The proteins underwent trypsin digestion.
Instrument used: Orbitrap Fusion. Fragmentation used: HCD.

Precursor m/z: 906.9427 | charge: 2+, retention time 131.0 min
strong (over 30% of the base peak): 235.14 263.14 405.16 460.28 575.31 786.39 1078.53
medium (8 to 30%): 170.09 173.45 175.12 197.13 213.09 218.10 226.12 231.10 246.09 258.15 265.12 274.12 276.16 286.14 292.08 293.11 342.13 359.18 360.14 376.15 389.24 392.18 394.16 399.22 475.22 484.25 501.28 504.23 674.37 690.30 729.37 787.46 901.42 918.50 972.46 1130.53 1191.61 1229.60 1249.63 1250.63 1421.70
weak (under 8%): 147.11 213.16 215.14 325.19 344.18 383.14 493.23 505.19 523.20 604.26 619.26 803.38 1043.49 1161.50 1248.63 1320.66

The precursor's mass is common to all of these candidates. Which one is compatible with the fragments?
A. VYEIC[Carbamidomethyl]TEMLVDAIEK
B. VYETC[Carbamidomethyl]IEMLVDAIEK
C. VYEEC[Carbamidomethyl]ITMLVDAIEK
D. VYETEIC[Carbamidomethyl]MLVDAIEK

Answer: D
Matched fragment ions of the b and y series: 11 for A, 13 for B, 11 for C and 15 for D.

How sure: 99%
Assigned peaks: 147.11 (y1), 276.16 (y2), 389.24 (y3), 460.28 (y4), 575.31 (y5), 674.37 (y6), 787.46 (y7), 918.50 (y8), 1078.53 (y9), 1191.61 (y10), 1320.66 (y11), 1421.70 (y12), 263.14 (b2), 392.18 (b3), 493.23 (b4), 258.15 (y2-H2O), 475.22 (b4-H2O), 604.26 (b5-H2O), 235.14 (a2), 213.09 (internal ET-H2O), 213.16 (internal LV), 231.10 (internal ET), 265.12 (internal YE-CO), 274.12 (internal IC[Carbamidomethyl]), 286.14 (internal VDA), 292.08 (internal C[Carbamidomethyl]M), 293.11 (internal YE), 342.13 (internal ETE-H2O), 344.18 (internal TEI), 360.14 (internal ETE), 376.15 (internal YET-H2O), 394.16 (internal YET), 399.22 (internal LVDA), 405.16 (internal IC[Carbamidomethyl]M), 504.23 (internal C[Carbamidomethyl]MLV), 523.20 (internal YETE)